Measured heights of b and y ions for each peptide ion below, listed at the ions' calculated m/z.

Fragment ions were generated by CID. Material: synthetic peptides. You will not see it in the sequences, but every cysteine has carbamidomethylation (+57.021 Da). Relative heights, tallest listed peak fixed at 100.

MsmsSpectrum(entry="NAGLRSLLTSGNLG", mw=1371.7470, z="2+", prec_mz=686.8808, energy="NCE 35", masses=np.array([356.193, 360.188, 447.220, 512.294, 535.801, 548.267, 592.823, 594.341, 599.326, 629.859, 649.365, 661.352, 712.410, 774.436, 825.494, 861.468, 926.542, 1013.574, 1017.569, 1070.595, 1184.638, 1187.674]), heights=np.array([1, 3, 5, 3, 1, 14, 22, 2, 3, 2, 100, 6, 10, 1, 24, 2, 18, 8, 3, 3, 3, 1]), ion=["b(4)", "y(4)", "y(5)", "b(5)", "b(11)++", "y(6)", "b(12)++", "y(12)++", "b(6)", "y(13)++", "b(13)++", "y(7)", "b(7)", "y(8)", "b(8)", "y(9)", "b(9)", "b(10)", "y(10)", "b(11)", "b(12)", "y(12)"])

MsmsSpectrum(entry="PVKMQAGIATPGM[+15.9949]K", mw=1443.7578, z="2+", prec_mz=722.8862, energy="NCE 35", masses=np.array([294.148, 325.223, 351.170, 448.222, 456.264, 549.270, 584.323, 620.307, 624.826, 649.833, 655.360, 674.360, 712.381, 733.391, 790.413, 825.465, 861.450, 896.502, 989.508, 997.550, 1120.549, 1248.644]), heights=np.array([3, 15, 6, 91, 27, 42, 24, 42, 100, 6, 39, 15, 9, 6, 48, 48, 42, 45, 30, 97, 52, 9]), ion=["y(2)", "b(3)", "y(3)", "y(4)", "b(4)", "y(5)", "b(5)", "y(6)", "y(12)++", "b(13)++", "b(6)", "y(13)++", "b(7)", "y(7)", "y(8)", "b(8)", "y(9)", "b(9)", "y(10)", "b(10)", "y(11)", "y(12)"])

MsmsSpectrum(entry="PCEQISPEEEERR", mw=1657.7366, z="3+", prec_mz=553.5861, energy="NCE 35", masses=np.array([166.114, 175.119, 258.091, 295.156, 331.220, 359.678, 387.133, 460.263, 472.725, 515.192, 516.241, 572.783, 589.305, 628.276, 636.813, 701.334, 715.308, 718.348, 742.820, 781.349, 941.403, 1328.531]), heights=np.array([4, 2, 12, 1, 4, 5, 6, 3, 7, 8, 24, 17, 1, 13, 25, 100, 2, 2, 6, 88, 2, 2]), ion=["y(2)++", "y(1)", "b(2)", "y(4)++", "y(2)", "y(5)++", "b(3)", "y(3)", "y(7)++", "b(4)", "y(8)++", "y(9)++", "y(4)", "b(5)", "y(10)++", "y(11)++", "b(6)", "y(5)", "b(12)++", "y(12)++", "b(8)", "b(11)"])

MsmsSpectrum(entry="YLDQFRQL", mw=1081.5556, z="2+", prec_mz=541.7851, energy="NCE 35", masses=np.array([260.160, 277.155, 392.182, 403.711, 412.208, 416.262, 460.253, 476.238, 520.240, 563.330, 667.309, 691.389, 806.416, 823.410, 919.500, 951.468]), heights=np.array([3, 19, 9, 2, 1, 15, 2, 100, 9, 17, 4, 13, 61, 10, 3, 3]), ion=["y(2)", "b(2)", "b(3)", "y(6)++", "b(6)++", "y(3)", "y(7)++", "b(7)++", "b(4)", "y(4)", "b(5)", "y(5)", "y(6)", "b(6)", "y(7)", "b(7)"])

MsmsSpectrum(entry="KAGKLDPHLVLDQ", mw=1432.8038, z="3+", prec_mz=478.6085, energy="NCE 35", masses=np.array([147.076, 262.103, 307.187, 375.187, 385.256, 411.229, 424.243, 468.743, 498.340, 525.285, 530.319, 587.340, 589.332, 613.367, 617.843, 644.375, 653.362, 821.452]), heights=np.array([6, 8, 13, 4, 2, 7, 8, 8, 2, 3, 20, 42, 7, 13, 1, 100, 12, 5]), ion=["y(1)", "y(2)", "b(6)++", "y(3)", "b(4)", "y(7)++", "b(8)++", "y(8)++", "b(5)", "y(9)++", "b(10)++", "y(5)", "y(10)++", "b(6)", "y(11)++", "b(12)++", "y(12)++", "y(7)"])

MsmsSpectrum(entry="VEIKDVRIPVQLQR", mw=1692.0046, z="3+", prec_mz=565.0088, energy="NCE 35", masses=np.array([229.118, 342.202, 416.262, 420.751, 470.297, 477.293, 505.317, 525.819, 544.320, 554.851, 585.324, 612.365, 639.382, 676.412, 732.954, 740.441, 759.954, 797.475, 853.525]), heights=np.array([11, 2, 1, 3, 2, 2, 3, 17, 3, 100, 33, 51, 1, 40, 64, 5, 2, 7, 2]), ion=["b(2)", "b(3)", "y(3)", "b(7)++", "b(4)", "b(8)++", "y(8)++", "b(9)++", "y(4)", "y(9)++", "b(5)", "y(10)++", "b(11)++", "y(11)++", "y(12)++", "y(6)", "b(13)++", "y(13)++", "y(7)"])

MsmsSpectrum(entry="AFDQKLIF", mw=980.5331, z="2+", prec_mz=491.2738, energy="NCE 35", masses=np.array([166.086, 219.113, 279.170, 334.140, 352.192, 382.221, 392.254, 408.734, 455.755, 462.198, 520.349, 590.293, 648.408, 703.377, 763.435, 816.461]), heights=np.array([39, 15, 11, 5, 1, 3, 2, 19, 6, 3, 4, 4, 7, 25, 44, 100]), ion=["y(1)", "b(2)", "y(2)", "b(3)", "b(6)++", "y(6)++", "y(3)", "b(7)++", "y(7)++", "b(4)", "y(4)", "b(5)", "y(5)", "b(6)", "y(6)", "b(7)"])

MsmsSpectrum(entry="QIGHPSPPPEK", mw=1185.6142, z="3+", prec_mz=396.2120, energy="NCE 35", masses=np.array([284.160, 310.661, 373.208, 376.203, 436.230, 470.261, 473.243, 567.314]), heights=np.array([22, 6, 11, 100, 6, 22, 67, 33]), ion=["y(5)++", "b(6)++", "y(3)", "y(7)++", "b(4)", "y(4)", "y(9)++", "y(5)"])

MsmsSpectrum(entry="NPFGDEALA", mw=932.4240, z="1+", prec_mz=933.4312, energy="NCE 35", masses=np.array([359.171, 416.193, 531.220, 575.267, 660.262, 722.336, 731.299, 819.388, 844.384]), heights=np.array([2, 1, 7, 4, 12, 8, 44, 18, 100]), ion=["b(3)", "b(4)", "b(5)", "y(6)", "b(6)", "y(7)", "b(7)", "y(8)", "b(8)"])

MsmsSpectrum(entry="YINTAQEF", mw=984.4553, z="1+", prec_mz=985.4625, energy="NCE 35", masses=np.array([391.198, 423.187, 492.245, 494.225, 563.282, 595.272, 691.341, 709.315, 820.384, 822.399]), heights=np.array([5, 11, 9, 3, 31, 10, 51, 24, 100, 2]), ion=["b(3)", "y(3)", "b(4)", "y(4)", "b(5)", "y(5)", "b(6)", "y(6)", "b(7)", "y(7)"])

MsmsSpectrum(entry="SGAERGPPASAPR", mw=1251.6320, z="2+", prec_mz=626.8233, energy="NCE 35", masses=np.array([216.098, 272.172, 299.669, 328.162, 343.209, 345.140, 348.195, 412.206, 430.241, 454.757, 455.723, 491.241, 501.242, 519.278, 554.797, 558.263, 583.307, 598.331, 655.316, 695.383, 752.405, 823.406, 908.506, 910.438, 981.475, 1078.528, 1165.607]), heights=np.array([2, 10, 2, 1, 6, 5, 3, 4, 10, 75, 4, 2, 37, 5, 3, 15, 25, 14, 2, 47, 100, 8, 1, 12, 56, 13, 3]), ion=["b(3)", "y(2)", "y(6)++", "b(7)++", "y(3)", "b(4)", "y(7)++", "b(9)++", "y(4)", "y(9)++", "b(10)++", "b(11)++", "b(5)", "y(10)++", "y(11)++", "b(6)", "y(12)++", "y(6)", "b(7)", "y(7)", "y(8)", "b(9)", "y(9)", "b(10)", "b(11)", "b(12)", "y(12)"])